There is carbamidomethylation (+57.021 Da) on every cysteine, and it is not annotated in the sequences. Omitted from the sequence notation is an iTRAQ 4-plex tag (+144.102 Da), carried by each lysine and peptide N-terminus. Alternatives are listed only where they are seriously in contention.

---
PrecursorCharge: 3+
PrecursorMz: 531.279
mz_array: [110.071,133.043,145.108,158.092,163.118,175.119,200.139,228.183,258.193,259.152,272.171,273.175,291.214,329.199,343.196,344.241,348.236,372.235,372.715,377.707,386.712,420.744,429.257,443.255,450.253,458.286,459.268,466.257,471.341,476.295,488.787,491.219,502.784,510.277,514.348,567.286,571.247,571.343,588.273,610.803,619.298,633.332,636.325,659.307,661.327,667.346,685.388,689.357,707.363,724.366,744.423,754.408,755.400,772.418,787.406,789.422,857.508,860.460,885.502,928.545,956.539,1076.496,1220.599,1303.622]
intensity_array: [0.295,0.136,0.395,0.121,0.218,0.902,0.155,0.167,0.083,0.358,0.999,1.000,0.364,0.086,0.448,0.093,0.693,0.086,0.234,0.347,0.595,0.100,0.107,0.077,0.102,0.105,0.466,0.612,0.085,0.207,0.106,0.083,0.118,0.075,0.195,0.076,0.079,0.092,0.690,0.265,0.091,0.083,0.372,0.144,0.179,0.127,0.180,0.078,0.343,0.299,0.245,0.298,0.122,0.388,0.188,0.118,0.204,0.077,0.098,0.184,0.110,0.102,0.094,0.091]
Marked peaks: 145.108 intact tag; 158.092 y1-NH3+; 175.119 y1+; 259.152 b1+; 344.241 a2+; 372.235 b2+; 459.268 b3+; 466.257 y8++; 491.219 y5+; 502.784 b7++; 567.286 y10++; 571.247 y6-NH3+; 588.273 y6+; 610.803 y11++; 633.332 a5+; 659.307 y7+; 661.327 b5+; 667.346 y12++; 1220.599 y11+
Proposed sequence: NISSDKAPGSGDR
P(correct): 99%
Other candidates: none close
Mods: only the fixed ones
Monoisotopic mass: 1590.8205 Da
Order not shown by the fragments: S4-D5, G9-D12

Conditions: Species sampled: Mus musculus. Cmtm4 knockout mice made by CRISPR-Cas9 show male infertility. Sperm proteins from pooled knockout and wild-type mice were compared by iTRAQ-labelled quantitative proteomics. Experimental condition: material: sperm; itraq mix: Cmtm4 knockout and wild type. Proteolysis was carried out with trypsin. The instrument used was Q Exactive.